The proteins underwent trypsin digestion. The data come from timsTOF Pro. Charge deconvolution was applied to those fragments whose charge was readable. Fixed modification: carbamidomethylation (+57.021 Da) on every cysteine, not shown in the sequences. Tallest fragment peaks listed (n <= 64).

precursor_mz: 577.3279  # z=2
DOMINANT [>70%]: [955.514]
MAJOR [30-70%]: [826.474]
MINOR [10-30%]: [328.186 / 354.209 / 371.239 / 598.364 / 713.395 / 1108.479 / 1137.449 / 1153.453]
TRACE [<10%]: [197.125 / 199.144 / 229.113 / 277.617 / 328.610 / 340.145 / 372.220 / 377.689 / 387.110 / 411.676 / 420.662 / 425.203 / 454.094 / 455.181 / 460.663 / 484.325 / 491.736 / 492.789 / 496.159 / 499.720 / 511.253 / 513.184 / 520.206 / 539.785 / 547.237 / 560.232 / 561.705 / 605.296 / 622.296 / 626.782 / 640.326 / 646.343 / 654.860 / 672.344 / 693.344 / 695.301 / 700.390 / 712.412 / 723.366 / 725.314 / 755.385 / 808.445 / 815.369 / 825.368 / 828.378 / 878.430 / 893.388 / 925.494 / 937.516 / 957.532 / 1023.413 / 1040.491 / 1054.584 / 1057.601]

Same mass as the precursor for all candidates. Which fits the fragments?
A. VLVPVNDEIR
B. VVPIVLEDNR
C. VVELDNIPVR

(C)
Matched b and y ions: 1 for A, 3 for B and 9 for C.

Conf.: 99%
Fragment matches: 371.24 = y(3), 484.33 = y(4), 598.36 = y(5), 713.40 = y(6), 826.47 = y(7), 955.51 = y(8), 1054.58 = y(9), 199.14 = b(2), 328.19 = b(3), 354.21 = y(3)-NH3, 937.52 = y(8)-H2O